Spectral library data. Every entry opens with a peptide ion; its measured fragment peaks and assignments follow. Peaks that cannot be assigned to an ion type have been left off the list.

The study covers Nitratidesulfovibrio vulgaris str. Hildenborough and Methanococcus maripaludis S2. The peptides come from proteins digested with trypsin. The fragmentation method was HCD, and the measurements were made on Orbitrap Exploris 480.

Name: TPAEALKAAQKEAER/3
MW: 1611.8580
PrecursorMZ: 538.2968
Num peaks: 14
171.114 188 a2
175.120 104 y1
199.109 123 b2
504.246 91 y4
504.613 999 y14^3
532.290 117 prec-H2O^3
572.335 143 y10^2
607.849 278 y11^2
632.338 102 y5
672.371 442 y12^2
707.888 795 y13^2
756.416 156 y14^2
831.428 111 y7
902.470 175 y8
Confidence: 99%

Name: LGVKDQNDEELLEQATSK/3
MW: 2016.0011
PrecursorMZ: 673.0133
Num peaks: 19
102.055 360 Imm-E
129.103 706 y1-H2O
147.113 214 y1
335.194 220 y3
406.232 222 y4
435.720 231 b8^2
500.242 180 b9^2
534.290 310 y5
564.763 266 b10^2
645.319 788 y6-H2O
663.334 940 y6
752.866 455 y13^2
776.419 999 y7
870.436 256 b8
889.505 540 y8
999.477 174 b9
1018.550 230 y9
1128.520 447 b10
1241.612 154 b11
Confidence: 99%

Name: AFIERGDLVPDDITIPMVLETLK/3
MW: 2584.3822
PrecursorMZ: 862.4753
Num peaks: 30
120.081 26 Imm-F
201.106 25 b2-H2O
213.088 51 PD internal
229.100 36 PM internal
328.116 380 PDD internal
328.170 53 PMV internal
361.246 36 y3
465.772 200 y8^2
490.290 42 y4
570.296 40 PMVLE internal
603.374 57 y5
655.332 34 PDDITI internal
671.343 41 PMVLET internal
702.444 69 y6
771.897 37 b14^2
789.392 91 b7
792.934 26 y14^2
833.482 50 y7
902.478 198 b8
930.537 964 y8
973.550 138 a9
1001.545 999 b9
1043.621 107 y9
1144.668 200 y10
1213.624 30 b11
1328.654 160 b12
1441.742 24 b13
1524.784 71 b14-H2O
1542.790 29 b14
1584.861 31 y14
Confidence: 99%